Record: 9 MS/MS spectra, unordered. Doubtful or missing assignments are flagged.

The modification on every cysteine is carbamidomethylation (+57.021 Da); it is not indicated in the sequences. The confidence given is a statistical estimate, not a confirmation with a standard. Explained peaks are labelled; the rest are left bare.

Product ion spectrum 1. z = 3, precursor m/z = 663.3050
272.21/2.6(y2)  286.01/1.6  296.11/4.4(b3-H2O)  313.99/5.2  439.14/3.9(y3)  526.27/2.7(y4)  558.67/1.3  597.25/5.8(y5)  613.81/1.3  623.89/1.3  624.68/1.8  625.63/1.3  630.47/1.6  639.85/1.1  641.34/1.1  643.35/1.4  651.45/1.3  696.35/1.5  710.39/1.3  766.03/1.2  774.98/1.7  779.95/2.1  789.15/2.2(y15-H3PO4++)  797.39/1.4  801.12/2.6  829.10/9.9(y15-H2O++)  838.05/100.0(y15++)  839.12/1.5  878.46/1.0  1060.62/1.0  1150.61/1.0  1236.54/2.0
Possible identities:
- (+42.01)-ASIPPPELDNDSLASS(+79.97)PR | high, 95%
Elemental formula: C81H131N22O34P
Precursor mass error: -0.2 ppm
Cleavages seen: 5 of 17

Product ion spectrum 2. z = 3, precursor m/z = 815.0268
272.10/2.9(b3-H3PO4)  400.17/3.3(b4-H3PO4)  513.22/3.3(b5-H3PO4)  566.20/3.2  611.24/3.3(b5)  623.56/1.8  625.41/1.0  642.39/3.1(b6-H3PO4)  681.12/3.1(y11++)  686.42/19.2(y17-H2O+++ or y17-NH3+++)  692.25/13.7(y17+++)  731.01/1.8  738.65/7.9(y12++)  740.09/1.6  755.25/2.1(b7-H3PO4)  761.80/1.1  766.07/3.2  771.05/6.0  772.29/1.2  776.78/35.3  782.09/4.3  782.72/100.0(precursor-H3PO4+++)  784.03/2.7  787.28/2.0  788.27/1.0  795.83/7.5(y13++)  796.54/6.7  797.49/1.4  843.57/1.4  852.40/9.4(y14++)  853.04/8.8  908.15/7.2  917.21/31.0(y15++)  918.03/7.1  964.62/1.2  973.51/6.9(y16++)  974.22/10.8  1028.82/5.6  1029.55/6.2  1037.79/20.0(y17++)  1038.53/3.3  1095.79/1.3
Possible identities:
- SS(+79.97)DQIELDDDDFQETRPKPK | low, 55%
- S(+79.97)SDQIELDDDDFQETRPKPK | low, 45%
The site of the modification is ambiguous.
Taxon: Arabidopsis thaliana

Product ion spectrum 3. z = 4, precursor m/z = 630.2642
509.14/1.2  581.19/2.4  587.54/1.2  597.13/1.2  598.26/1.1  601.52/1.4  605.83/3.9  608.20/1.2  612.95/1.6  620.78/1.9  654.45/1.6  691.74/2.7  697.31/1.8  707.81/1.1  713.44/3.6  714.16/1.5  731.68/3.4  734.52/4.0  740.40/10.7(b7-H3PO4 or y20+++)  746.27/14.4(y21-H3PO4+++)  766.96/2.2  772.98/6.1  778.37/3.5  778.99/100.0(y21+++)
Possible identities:
- AIDEES(+79.97)LHTSSGDNEKPAVSS(+79.97)GK | very low, 5%
- AIDEES(+79.97)LHTSSGDNEKPAVS(+79.97)SGK | very low, 5%
- AIDEESLHTS(+79.97)SGDNEKPAVSS(+79.97)GK | very low, 5%
- AIDEESLHTS(+79.97)SGDNEKPAVS(+79.97)SGK | very low, 5%
The site of the modification is ambiguous.

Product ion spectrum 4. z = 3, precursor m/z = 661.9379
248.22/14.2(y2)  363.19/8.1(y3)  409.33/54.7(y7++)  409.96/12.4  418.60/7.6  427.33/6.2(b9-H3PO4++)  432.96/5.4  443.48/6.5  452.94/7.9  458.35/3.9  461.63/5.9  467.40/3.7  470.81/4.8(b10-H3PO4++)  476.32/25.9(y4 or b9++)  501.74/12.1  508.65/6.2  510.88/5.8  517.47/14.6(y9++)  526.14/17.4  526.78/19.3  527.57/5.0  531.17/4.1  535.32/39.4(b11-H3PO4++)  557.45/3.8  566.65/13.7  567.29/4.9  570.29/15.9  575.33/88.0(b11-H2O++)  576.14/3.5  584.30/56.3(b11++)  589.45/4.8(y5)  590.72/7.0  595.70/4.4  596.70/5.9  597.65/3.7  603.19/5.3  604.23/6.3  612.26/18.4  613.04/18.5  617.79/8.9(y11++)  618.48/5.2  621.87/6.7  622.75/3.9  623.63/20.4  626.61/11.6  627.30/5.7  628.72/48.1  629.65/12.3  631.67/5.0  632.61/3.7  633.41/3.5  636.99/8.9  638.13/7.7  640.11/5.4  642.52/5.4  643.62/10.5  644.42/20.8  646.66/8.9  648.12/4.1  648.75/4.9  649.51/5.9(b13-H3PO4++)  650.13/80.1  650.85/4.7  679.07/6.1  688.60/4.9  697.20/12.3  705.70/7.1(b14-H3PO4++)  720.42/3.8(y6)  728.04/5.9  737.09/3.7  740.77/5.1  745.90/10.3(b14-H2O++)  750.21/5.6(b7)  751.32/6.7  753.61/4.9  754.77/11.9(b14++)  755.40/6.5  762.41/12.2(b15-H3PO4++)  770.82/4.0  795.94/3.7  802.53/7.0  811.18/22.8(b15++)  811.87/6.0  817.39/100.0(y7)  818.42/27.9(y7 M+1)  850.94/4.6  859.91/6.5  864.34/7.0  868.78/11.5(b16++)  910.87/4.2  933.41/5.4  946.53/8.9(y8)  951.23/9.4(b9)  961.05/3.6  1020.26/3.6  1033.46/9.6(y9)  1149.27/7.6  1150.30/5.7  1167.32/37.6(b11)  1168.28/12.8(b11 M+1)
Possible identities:
- ASHGS(+79.97)DDNSSEPMIIDTK | low, 55%
- AS(+79.97)HGSDDNSSEPMIIDTK | low, 45%
The site of the modification is ambiguous.

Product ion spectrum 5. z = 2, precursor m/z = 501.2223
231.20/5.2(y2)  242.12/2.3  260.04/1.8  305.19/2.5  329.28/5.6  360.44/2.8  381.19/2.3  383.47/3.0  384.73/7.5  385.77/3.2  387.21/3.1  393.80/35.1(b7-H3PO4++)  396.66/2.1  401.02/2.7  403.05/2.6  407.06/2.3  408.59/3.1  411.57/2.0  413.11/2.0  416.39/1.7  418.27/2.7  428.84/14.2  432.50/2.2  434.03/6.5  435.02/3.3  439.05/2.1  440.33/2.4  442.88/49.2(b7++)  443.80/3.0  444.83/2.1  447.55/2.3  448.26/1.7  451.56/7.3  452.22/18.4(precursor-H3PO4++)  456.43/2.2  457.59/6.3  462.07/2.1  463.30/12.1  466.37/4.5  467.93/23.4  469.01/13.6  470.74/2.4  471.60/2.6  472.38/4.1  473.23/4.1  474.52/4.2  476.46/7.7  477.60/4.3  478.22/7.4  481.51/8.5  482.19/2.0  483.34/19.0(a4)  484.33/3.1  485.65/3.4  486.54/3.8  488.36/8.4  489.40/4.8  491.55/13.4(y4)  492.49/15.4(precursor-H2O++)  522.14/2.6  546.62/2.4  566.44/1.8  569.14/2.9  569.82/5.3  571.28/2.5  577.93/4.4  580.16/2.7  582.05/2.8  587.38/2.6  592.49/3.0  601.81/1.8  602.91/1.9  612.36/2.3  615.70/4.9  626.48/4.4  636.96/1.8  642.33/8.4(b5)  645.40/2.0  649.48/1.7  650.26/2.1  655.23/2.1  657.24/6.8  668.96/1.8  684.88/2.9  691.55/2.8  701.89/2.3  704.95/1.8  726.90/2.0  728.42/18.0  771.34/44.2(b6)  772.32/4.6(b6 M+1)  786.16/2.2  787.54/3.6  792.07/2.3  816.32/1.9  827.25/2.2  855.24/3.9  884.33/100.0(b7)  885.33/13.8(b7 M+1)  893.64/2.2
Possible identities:
- KQS(+79.97)SMEIV | moderate, 70%
- KQSS(+79.97)MEIV | very low, 20%
The site of the modification is ambiguous.

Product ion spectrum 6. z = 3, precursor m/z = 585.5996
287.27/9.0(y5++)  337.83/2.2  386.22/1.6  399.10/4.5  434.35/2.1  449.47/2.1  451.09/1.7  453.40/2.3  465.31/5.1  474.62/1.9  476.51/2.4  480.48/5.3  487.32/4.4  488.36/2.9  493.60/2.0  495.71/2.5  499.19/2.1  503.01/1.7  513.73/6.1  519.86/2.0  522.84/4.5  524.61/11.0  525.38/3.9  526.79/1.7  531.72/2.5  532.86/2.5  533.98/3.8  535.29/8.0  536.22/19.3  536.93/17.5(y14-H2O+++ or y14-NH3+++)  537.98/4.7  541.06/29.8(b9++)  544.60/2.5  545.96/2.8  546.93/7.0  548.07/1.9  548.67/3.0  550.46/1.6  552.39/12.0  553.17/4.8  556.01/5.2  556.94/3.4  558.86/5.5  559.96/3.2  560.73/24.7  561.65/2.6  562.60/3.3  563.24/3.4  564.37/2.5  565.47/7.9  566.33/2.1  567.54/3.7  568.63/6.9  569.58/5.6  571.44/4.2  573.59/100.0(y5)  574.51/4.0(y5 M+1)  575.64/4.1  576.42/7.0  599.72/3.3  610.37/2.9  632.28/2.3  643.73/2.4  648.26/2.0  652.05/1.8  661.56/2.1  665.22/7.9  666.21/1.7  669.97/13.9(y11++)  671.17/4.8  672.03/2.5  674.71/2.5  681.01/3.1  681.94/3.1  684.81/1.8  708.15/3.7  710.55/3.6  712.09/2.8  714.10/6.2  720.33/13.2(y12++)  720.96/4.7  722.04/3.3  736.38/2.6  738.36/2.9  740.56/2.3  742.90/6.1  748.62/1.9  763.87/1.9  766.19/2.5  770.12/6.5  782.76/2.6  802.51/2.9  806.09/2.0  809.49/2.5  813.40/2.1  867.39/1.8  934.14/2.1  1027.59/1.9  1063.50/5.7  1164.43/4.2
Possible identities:
- ESVTS(+79.97)PDRETPLTKD | high, 95%
Elemental formula: C69H116N19O32P
Precursor mass error: -0.1 ppm
Cleavages seen: 4 of 14

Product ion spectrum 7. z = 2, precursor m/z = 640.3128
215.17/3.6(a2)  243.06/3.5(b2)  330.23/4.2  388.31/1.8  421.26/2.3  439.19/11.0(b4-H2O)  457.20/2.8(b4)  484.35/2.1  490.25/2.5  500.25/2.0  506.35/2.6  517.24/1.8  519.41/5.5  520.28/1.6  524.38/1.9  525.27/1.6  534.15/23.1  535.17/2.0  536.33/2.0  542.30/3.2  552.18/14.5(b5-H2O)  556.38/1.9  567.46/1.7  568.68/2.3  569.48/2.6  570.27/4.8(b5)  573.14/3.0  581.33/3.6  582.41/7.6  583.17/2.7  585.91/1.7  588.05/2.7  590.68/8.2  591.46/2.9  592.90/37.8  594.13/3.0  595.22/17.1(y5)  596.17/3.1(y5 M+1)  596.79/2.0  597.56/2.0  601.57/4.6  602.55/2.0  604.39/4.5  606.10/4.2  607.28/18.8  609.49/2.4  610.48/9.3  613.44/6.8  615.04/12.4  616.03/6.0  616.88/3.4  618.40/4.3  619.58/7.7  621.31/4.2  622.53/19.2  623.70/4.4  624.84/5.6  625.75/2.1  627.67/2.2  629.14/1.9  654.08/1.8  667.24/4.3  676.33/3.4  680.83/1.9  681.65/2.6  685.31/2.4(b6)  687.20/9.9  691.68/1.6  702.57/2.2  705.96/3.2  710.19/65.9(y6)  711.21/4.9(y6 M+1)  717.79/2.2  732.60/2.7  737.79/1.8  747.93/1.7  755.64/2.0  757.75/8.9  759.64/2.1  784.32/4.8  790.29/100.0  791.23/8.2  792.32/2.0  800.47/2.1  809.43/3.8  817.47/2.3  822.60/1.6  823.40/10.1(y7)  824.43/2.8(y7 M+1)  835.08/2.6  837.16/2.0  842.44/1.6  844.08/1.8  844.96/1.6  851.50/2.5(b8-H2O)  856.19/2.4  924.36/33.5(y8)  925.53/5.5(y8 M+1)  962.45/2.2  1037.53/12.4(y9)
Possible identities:
- EIITLDPSS(+79.97)PK | moderate, 75%
- EIITLDPS(+79.97)SPK | very low, 20%
The site of the modification is ambiguous.

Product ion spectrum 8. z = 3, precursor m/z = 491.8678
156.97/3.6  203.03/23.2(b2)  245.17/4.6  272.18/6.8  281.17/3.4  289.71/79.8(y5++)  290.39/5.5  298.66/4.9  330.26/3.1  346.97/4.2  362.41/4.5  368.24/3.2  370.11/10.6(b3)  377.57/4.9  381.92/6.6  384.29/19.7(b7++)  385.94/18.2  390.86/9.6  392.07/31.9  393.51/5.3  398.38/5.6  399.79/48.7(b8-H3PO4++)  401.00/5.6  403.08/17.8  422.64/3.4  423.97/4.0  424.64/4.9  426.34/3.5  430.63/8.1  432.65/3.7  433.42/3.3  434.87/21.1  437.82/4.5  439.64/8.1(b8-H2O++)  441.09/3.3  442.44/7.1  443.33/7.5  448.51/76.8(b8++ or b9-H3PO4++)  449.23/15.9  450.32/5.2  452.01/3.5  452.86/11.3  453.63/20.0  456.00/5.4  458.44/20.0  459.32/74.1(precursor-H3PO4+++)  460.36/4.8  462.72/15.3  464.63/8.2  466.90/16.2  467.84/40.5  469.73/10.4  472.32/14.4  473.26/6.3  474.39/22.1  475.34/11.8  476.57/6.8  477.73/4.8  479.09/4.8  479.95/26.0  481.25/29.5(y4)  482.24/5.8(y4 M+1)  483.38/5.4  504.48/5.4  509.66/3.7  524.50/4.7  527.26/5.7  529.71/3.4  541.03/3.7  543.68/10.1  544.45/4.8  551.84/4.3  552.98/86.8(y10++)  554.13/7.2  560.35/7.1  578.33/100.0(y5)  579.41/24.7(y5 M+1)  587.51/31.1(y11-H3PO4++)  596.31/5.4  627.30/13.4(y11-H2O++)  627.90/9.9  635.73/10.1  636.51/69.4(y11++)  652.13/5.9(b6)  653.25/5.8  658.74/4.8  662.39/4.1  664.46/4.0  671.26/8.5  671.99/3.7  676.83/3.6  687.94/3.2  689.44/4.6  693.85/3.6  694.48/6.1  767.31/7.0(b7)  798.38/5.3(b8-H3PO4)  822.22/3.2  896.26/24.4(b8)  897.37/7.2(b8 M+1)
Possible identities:
- SDS(+79.97)PGKDEPGYNK | very high, 98%
Elemental formula: C58H89N16O27P
Precursor mass error: -0.3 ppm
Cleavages seen: 6 of 12

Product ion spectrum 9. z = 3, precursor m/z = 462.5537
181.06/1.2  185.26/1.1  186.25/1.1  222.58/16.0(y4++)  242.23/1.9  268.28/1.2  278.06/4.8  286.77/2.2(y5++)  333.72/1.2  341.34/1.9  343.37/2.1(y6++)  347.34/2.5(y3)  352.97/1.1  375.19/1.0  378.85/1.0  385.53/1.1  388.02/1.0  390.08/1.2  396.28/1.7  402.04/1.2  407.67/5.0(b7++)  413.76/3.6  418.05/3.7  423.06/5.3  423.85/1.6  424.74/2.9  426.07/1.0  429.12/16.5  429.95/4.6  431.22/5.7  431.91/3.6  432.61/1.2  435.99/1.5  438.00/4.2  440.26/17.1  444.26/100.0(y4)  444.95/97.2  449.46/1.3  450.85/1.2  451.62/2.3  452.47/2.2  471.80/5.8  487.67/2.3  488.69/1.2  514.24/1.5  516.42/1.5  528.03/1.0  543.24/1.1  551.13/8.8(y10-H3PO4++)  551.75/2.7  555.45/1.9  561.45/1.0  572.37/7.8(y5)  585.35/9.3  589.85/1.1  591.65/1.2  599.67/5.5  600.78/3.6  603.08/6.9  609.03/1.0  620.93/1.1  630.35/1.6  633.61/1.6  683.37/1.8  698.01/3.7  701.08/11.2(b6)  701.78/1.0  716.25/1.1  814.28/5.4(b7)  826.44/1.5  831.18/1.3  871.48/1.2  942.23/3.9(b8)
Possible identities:
- VSS(+79.97)FEALQPATR | moderate, 75%
- VS(+79.97)SFEALQPATR | very low, 25%
The site of the modification is ambiguous.

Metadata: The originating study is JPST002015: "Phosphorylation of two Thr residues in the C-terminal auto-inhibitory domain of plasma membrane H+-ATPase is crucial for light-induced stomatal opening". The analysed material came from Arabidopsis thaliana. The sample was digested using trypsin. Tandem mass spectra were obtained on LTQ Orbitrap. Fragment m/z values are accurate only to about 0.5.